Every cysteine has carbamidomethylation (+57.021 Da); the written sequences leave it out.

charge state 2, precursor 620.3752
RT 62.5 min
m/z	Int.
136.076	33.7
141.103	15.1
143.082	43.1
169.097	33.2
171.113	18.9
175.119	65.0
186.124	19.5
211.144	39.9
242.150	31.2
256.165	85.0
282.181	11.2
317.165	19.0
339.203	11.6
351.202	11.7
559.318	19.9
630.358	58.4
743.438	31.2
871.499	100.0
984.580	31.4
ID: AALLGALAAALER
Conf.: near certain
Modifications: none
Calculated monoisotopic mass: 1238.7347 Da
Share of listed intensity explained: 71%
Bonds covered: 7 of 12
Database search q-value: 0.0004
Organism: Equus caballus
Precursor neutral mass: 1238.736 Da
Order taken from the database: G5-A6, A9-E12
Peaks accounted for:
* 143.082 = b2+
* 171.113 = int(LG)
* 175.119 = y1+
* 242.150 = int(LGA)
* 256.165 = b3+
* 559.318 = y5+
* 630.358 = y6+
* 743.438 = y7+
* 871.499 = y9+
* 984.580 = y10+

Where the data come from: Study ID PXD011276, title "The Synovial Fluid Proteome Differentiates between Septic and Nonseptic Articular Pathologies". Source organism: Equus caballus. The sample: material: synovial fluid; health: healthy; collection: post mortem, abattoir; extract: ProteoMiner low-abundance protein enrichment, on-bead tryptic digest. Protein cleavage by trypsin. The instrument used was Q Exactive.